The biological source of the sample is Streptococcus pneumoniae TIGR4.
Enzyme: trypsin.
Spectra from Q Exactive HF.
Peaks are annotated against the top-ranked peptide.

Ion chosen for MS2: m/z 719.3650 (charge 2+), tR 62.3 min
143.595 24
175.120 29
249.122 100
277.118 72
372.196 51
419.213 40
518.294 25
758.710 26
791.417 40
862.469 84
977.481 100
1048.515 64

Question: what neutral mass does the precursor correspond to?
It comes to 1436.715 Da, via (m/z − 1.00728) × 2.

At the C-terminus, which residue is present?
R, that is, arginine.

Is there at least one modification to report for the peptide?
No, there is none to report.

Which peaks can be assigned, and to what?
175.12 → y1
518.29 → y4
791.42 → y7
862.47 → y8
977.48 → y9
1048.52 → y10
277.12 → b2
372.20 → b3-H2O
249.12 → a2

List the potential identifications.
EFLADASSVELTR
ID confidence: high, 99%
Other contenders: none

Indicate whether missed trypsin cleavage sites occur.
It has none.

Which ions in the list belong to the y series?
y1, y4, y7, y8, y9 and y10.